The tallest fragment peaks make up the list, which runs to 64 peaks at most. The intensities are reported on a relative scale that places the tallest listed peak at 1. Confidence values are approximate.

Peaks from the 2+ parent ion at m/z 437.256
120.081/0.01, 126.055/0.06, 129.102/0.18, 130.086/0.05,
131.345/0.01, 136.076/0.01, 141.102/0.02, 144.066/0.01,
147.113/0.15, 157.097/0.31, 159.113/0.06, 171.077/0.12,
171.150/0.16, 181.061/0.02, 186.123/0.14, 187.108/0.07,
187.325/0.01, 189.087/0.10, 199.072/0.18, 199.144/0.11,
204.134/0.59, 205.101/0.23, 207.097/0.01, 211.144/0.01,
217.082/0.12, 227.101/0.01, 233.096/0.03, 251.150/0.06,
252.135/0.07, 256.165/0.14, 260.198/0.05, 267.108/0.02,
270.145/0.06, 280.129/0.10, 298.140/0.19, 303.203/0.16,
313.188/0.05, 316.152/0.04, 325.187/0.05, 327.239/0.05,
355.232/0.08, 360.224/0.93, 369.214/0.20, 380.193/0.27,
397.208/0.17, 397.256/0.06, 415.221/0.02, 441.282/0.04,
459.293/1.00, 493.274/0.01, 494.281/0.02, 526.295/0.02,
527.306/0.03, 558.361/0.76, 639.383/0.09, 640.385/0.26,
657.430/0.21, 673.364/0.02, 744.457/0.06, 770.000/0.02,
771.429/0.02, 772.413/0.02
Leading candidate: ESVVVGVGK
Certainty: 99%
Not ruled out: n/a
PTMs: none | Calculated monoisotopic mass: 872.4967 Da | Cleavages seen: 8 of 8 | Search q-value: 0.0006 | Neutral mass: 872.497 Da
Annotated peaks:
120.081/0.01 [none], 126.055/0.06 [none], 129.102/0.18 [y1-18], 130.086/0.05 [y1-17],
131.345/0.01 [none], 136.076/0.01 [none], 141.102/0.02 [none], 144.066/0.01 [none],
147.113/0.15 [y1], 157.097/0.31 [internal-VG], 159.113/0.06 [none], 171.077/0.12 [none],
171.150/0.16 [internal-VV-28], 181.061/0.02 [none], 186.123/0.14 [y2-18], 187.108/0.07 [y2-17],
187.325/0.01 [none], 189.087/0.10 [a2], 199.072/0.18 [b2-18], 199.144/0.11 [internal-VV],
204.134/0.59 [y2], 205.101/0.23 [none], 207.097/0.01 [none], 211.144/0.01 [none],
217.082/0.12 [b2], 227.101/0.01 [none], 233.096/0.03 [none], 251.150/0.06 [none],
252.135/0.07 [none], 256.165/0.14 [internal-VVG], 260.198/0.05 [none], 267.108/0.02 [none],
270.145/0.06 [none], 280.129/0.10 [none], 298.140/0.19 [b3-18], 303.203/0.16 [y3],
313.188/0.05 [internal-VGVG], 316.152/0.04 [b3], 325.187/0.05 [none], 327.239/0.05 [none],
355.232/0.08 [internal-VVVG], 360.224/0.93 [y4], 369.214/0.20 [none], 380.193/0.27 [none],
397.208/0.17 [b4-18], 397.256/0.06 [none], 415.221/0.02 [b4], 441.282/0.04 [none],
459.293/1.00 [y5], 493.274/0.01 [none], 494.281/0.02 [none], 526.295/0.02 [none],
527.306/0.03 [none], 558.361/0.76 [y6], 639.383/0.09 [none], 640.385/0.26 [none],
657.430/0.21 [y7], 673.364/0.02 [none], 744.457/0.06 [y8], 770.000/0.02 [none],
771.429/0.02 [none], 772.413/0.02 [none]

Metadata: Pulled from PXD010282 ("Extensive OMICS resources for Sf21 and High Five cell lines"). Organisms in this study: Spodoptera frugiperda and Trichoplusia ni. The sample: strain: High Five; material: cells; extract: tryptic peptides, high pH reversed-phase prefractionated; method: MaxQuant Andromeda peak list, HCD FTMS. The protease here was trypsin. Fragment peaks have been charge-reduced to 1+ wherever their charge could be determined.